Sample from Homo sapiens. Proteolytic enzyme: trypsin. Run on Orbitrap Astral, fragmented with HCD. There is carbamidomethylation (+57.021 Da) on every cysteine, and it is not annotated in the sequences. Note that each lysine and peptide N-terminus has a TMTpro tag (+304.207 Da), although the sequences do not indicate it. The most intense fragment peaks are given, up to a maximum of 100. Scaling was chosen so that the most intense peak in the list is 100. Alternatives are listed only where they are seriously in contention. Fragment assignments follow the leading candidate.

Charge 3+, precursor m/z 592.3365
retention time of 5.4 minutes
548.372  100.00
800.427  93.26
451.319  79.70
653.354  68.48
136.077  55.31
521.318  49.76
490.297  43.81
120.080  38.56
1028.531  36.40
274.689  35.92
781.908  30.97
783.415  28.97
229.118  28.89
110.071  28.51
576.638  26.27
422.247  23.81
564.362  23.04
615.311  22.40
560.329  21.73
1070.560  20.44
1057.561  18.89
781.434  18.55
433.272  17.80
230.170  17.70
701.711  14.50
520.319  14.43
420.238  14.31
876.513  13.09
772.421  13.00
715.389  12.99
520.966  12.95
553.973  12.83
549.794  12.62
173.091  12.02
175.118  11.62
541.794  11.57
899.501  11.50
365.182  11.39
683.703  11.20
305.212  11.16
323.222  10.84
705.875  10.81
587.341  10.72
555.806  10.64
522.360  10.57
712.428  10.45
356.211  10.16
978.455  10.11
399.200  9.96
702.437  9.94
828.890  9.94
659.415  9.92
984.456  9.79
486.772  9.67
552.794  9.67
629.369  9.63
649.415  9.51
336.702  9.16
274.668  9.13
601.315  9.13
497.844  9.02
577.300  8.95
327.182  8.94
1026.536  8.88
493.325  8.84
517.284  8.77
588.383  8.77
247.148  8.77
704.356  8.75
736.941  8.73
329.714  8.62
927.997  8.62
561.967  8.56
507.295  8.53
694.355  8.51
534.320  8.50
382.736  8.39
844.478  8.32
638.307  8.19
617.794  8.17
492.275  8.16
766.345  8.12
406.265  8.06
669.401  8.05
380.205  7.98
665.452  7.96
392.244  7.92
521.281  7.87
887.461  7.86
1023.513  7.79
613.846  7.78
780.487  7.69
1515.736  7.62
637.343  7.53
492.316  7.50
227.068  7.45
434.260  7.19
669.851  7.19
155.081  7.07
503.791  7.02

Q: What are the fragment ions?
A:
y1: 451.319
y2: 548.372
y2++: 274.689
y5: 876.513
b1: 433.272
b2: 490.297
b3: 653.354
b4: 800.427
b5: 899.501
b6: 1028.531
y3-NH3: 659.415
b4-NH3: 783.415
Imm-F: 120.080
Imm-Y: 136.077
whole tag: 305.212

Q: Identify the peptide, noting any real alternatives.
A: {"QGYFVEAQPK": 0.99}

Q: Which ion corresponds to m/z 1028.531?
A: m/z 1028.531 represents b6, namely the first 6 residues (QGYFVE), charge 1+.

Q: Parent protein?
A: Serum amyloid P-component (APCS, P02743), residues 140 to 149.

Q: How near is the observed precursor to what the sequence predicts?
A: Error -1.9 ppm vs. calculated m/z 592.3376.

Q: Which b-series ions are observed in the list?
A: b1, b2, b3, b4, b5 and b6.